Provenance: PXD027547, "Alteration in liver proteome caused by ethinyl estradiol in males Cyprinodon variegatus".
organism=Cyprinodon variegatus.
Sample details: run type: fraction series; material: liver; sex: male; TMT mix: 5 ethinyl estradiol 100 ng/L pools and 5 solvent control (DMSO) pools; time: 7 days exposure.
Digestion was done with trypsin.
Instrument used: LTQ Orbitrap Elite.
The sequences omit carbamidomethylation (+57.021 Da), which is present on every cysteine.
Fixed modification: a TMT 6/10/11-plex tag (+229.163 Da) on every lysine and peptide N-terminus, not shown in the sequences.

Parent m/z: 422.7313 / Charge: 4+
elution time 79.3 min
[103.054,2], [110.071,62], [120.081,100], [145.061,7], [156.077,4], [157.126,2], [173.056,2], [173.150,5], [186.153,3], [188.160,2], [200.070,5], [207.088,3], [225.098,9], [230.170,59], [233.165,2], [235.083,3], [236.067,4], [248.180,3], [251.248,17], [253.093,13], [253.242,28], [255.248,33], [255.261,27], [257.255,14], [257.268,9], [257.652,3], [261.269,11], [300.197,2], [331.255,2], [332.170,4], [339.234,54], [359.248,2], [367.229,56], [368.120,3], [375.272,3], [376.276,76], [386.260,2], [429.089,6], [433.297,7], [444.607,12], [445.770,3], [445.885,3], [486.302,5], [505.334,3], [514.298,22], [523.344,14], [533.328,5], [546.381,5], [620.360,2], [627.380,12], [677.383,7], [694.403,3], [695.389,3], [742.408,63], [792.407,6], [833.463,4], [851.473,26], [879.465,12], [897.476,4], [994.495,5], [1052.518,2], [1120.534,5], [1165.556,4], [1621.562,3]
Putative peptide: HFLDHN[+0.9840]GNFK [strong]
Molecular formula: C72[13C]8H116N18[15N]2O20
Theoretical neutral mass: 1686.8884 Da
Bond coverage: 8 of 9
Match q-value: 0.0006
Protein: Cytochrome P450 2F5-like (A0A3Q2FQF3)
Protein's organism: Cyprinodon variegatus
Measured neutral mass: 1686.896 Da
Residues whose order the peaks leave open: G7-N8
Peak assignments: 376.276 = y1+, 523.344 = y2+, 694.403 = y4+, 367.229 = b1+, 514.298 = b2+, 257.652 = b2++, 627.380 = b3+, 742.408 = b4+, 879.465 = b5+, 994.495 = b6+, 332.170 = b6+++, 1165.556 = b8+, 359.248 = y1-NH3+, 505.334 = y2-H2O+, 620.360 = y3-NH3+, 677.383 = y4-NH3+, 792.407 = y5-NH3+, 339.234 = a1+, 486.302 = a2+, 851.473 = a5+, 145.061 = int N[+0.9840]G-CO, 173.056 = int N[+0.9840]G, 225.098 = int DH-CO, 253.093 = int DH, 368.120 = int DHN[+0.9840], 110.071 = imm H, 120.081 = imm F, 230.170 = whole tag